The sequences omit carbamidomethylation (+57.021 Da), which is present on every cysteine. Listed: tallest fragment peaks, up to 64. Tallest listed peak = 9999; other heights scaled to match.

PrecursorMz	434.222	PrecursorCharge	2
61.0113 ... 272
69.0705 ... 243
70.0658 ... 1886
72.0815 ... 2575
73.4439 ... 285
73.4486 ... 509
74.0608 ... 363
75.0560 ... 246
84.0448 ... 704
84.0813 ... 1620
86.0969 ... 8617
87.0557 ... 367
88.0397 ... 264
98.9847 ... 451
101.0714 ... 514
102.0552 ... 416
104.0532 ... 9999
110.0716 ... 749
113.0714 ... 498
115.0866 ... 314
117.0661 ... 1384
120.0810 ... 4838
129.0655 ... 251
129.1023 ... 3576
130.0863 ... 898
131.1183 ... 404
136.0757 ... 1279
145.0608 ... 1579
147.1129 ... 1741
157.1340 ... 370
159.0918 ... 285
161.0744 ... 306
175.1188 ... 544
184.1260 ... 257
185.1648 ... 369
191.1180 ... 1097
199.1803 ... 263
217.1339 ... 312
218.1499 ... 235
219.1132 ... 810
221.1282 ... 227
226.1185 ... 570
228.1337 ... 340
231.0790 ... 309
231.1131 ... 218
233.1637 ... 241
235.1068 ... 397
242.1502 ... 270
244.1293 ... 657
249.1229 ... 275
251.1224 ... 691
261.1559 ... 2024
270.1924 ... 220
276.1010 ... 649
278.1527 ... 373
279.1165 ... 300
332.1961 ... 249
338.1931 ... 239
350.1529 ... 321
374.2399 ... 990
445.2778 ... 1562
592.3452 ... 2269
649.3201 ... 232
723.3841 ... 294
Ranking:
1. SGMFALNK (0.99)
Modifications: none
Theoretical neutral mass: 866.4320 Da
Explained intensity: 71%
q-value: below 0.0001
Protein: Proteasome activator complex subunit 3 (NEMVEDRAFT_v1g180943, A7RQX5)
Protein positions: 38-45
Protein's organism: Nematostella vectensis
Neutral mass: 866.429 Da
Stretches of unproven order: S1-G2
Fragment matches: 147.1129 [y1+], 261.1559 [y2+], 374.2399 [y3+], 445.2778 [y4+], 592.3452 [y5+], 723.3841 [y6+], 145.0608 [b2+], 276.1010 [b3+], 129.1023 [y1-H2O+], 130.0863 [y1-NH3+], 244.1293 [y2-NH3+], 117.0661 [a2+], 191.1180 [int FA-CO], 219.1132 [int FA], 228.1337 [int LN], 251.1224 [int MF-CO], 279.1165 [int MF], 332.1961 [int FAL], 350.1529 [int MFA], 84.0813 [immonium K-NH3], 86.0969 [immonium L/I], 87.0557 [immonium N], 104.0532 [immonium M], 120.0810 [immonium F]

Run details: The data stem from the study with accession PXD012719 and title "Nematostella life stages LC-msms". Taxon: Nematostella vectensis. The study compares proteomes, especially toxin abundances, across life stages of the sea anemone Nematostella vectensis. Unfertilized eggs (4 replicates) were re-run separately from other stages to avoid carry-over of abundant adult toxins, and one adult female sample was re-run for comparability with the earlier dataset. The enzyme used for digestion was trypsin. Precursors were fragmented using HCD; instrument: Q Exactive.